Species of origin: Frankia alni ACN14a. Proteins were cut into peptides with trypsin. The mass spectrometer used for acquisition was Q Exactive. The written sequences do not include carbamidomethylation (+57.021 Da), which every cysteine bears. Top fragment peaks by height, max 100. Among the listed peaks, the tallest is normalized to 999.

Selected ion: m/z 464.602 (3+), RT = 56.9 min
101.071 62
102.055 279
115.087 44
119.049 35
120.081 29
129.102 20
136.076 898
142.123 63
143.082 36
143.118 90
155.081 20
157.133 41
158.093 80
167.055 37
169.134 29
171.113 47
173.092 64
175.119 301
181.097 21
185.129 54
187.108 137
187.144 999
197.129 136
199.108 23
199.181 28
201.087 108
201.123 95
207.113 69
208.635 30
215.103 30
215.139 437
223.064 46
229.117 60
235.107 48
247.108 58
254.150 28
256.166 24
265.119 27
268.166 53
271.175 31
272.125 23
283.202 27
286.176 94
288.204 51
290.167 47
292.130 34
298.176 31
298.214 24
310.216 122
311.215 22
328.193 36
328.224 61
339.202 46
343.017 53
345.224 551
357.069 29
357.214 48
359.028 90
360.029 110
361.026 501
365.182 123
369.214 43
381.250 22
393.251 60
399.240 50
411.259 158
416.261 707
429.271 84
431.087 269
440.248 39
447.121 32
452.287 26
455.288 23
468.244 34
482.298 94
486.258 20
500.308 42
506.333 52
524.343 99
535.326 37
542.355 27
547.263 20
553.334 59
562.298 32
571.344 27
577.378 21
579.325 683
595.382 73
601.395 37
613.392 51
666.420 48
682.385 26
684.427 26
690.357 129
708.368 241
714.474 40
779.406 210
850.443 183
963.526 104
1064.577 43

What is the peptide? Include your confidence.
#1 TIITLAAEYAGLR [confident, 99%]

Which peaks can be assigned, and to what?
102.055  imm. E
115.087  AA-CO internal
136.076  imm. Y
143.082  AA internal
143.118  GL-CO internal
157.133  LA-CO internal
158.093  y1-NH3
171.113  GL internal
173.092  AE-CO internal
175.119  y1
185.129  LA internal
187.144  a2
197.129  b2-H2O
201.087  AE internal
207.113  YA-CO internal
208.635  y4²⁺
215.139  b2
235.107  YA internal
256.166  LAA internal
268.166  TLA-H2O internal
271.175  y2-NH3
272.125  AAE internal
286.176  TLA internal
288.204  y2
290.167  y5²⁺
292.130  YAG internal
310.216  b3-H2O
328.224  b3
345.224  y3
357.214  TLAA internal
399.240  y4-NH3
411.259  b4-H2O
416.261  y4
429.271  b4
524.343  b5-H2O
542.355  b5
562.298  y5-NH3
579.325  y5
595.382  b6-H2O
613.392  b6
666.420  b7-H2O
684.427  b7
690.357  y6-H2O
708.368  y6
779.406  y7
850.443  y8
963.526  y9
1064.577  y10

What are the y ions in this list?
y1, y2, y3, y4, y5, y6, y7, y8, y9 and y10.

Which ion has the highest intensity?
For m/z 187.144, the assignment is a2: the first 2 residues (TI), charge 1+, minus CO.

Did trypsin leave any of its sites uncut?
Count: 0.

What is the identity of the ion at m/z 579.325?
It is y5 at m/z 579.325: the last 5 residues (YAGLR), charge 1+.